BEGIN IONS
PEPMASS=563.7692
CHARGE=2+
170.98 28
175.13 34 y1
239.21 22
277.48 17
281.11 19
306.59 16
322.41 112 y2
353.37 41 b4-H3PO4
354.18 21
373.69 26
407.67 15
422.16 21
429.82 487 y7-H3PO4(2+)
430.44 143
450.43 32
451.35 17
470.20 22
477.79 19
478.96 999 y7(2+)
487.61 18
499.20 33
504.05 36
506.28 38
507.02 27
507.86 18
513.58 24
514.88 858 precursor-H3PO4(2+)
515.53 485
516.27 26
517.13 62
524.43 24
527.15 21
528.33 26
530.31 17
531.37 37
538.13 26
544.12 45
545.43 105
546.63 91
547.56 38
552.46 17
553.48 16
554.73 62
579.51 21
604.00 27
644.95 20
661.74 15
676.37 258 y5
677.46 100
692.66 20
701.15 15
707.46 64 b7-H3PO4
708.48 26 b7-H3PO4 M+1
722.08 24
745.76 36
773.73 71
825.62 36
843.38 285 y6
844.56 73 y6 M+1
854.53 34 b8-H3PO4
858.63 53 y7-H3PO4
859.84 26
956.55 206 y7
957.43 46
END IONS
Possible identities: {"AVLS(ph)PEQFR": "99%"}
Precursor error: +1.7 ppm | Matched intensity: 62% | Backbone bonds with an ion: 5 of 8 | Precursor neutral mass: 1125.524 Da | Residues whose order the peaks leave open: A1-V2, P5-Q7

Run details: This one is from Arabidopsis thaliana. Seedlings grown in liquid culture 10 d with 14N or 15N nitrogen; mixed 1:1 (treated/control); soluble proteins methanol/chloroform precipitated, trypsin digested, SCX fractionated, TiO2 phosphopeptide enrichment, LC-MS/MS on LTQ Orbitrap. Conditions of this sample: strain: Columbia-0; genotype: wild type; time: 10 d growth, 5 min treatment; medium: modified Murashige and Skoog liquid medium with 1% sucrose; extract: soluble fraction, phosphopeptides enriched by TiO2; fraction: SCX fraction 5. Measured on LTQ Orbitrap. The fragment scans are low resolution (about ±0.5 m/z).